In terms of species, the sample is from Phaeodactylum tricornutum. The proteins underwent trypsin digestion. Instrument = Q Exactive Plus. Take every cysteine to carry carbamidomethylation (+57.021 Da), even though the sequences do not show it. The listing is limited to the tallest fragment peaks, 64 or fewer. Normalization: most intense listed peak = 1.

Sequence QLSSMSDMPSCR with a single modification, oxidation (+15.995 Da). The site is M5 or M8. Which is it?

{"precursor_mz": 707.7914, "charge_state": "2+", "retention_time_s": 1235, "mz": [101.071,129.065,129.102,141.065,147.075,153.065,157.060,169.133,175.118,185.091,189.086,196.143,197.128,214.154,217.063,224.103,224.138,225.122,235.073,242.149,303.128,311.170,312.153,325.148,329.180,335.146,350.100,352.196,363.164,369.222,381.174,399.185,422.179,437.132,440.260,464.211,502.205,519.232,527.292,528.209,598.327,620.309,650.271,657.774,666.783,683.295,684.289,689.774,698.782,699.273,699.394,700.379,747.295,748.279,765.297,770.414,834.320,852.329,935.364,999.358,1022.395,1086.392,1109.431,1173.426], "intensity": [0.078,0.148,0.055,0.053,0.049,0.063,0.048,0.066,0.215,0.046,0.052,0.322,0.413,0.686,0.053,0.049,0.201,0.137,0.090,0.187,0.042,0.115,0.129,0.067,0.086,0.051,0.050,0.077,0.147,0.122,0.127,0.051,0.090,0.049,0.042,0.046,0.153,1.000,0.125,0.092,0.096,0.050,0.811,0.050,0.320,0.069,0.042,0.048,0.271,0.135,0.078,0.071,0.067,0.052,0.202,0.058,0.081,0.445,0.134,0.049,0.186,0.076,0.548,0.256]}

Localization to M5 is in line with b6 at 650.271, b7 at 765.297 and y7 at 852.329; localization to M8 is not. The site is M5, that is, QLSSM(+15.99)SDMPSCR.

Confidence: very high, 99%
Peak labels:
ion	m/z
a1	101.07
y1	175.12
PS internal	185.09
a2	214.15
SM(+15.99)-H2O internal	217.06
b2-H2O	224.14
b2-NH3	225.12
SM(+15.99) internal	235.07
b2	242.15
b3-H2O	311.17
b3-NH3	312.15
b3	329.18
y2	335.15
M(+15.99)SD internal	350.10
b4-NH3	399.19
y3	422.18
SM(+15.99)SD internal	437.13
y4-NH3	502.21
y4	519.23
b6	650.27
p-H2O++	698.78
p-NH3++	699.27
b7-H2O	747.30
b7-NH3	748.28
b7	765.30
y7-H2O	834.32
y7	852.33
y8-CH4SO	935.36
y8	999.36
y9-CH4SO	1022.40
y9	1086.39
y10-CH4SO	1109.43
y10	1173.43